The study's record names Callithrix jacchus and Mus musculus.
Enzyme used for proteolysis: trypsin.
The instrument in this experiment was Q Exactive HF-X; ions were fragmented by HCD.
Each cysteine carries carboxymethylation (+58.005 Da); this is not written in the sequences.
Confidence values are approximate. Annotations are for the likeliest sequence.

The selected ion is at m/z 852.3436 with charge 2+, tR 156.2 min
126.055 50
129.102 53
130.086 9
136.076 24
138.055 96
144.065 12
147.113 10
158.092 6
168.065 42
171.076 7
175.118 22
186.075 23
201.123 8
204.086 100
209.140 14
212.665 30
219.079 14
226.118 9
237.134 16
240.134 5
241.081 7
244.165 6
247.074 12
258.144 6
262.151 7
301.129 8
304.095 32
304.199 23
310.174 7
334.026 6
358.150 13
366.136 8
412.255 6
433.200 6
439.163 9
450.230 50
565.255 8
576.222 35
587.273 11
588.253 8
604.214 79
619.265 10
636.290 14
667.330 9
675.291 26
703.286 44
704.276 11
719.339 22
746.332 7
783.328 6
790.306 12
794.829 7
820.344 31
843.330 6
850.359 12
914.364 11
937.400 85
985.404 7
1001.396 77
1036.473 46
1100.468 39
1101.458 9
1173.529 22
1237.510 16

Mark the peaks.
175.118: y1 +R, 262.151: y2 +S, 450.230: y4 +ST, 565.255: y5 +D, 636.290: y6 +A, 783.328: y7 +M[Oxidation], 914.364: y8 +M, 1001.396: y9 +S, 1100.468: y10 +V, 1237.510: y11 +H, 619.265: y11++, 794.829: y14++ +MGY, 247.074: b2 +DM, 304.095: b3 +G, 604.214: b5 +YH, 703.286: b6 +V, 790.306: b7 +S, 158.092: y1-NH3, 433.200: y4-NH3, 937.400: y9-CH4SO, 1036.473: y10-CH4SO, 1173.529: y11-CH4SO, 219.079: a2, 576.222: a5, 675.291: a6, 820.344: p-CH4SO++, 843.330: p-H2O++, 358.150: int. GYH, 136.076: immonium Y

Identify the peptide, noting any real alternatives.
{"DMGYHVSMM[Oxidation]ADSTSR": "90%", "DMGYHVSM[Oxidation]MADSTSR": "10%"}

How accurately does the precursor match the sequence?
By calculation the m/z is 852.3447, which means an error of -1.3 ppm.

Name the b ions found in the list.
b2, b3, b5, b6 and b7.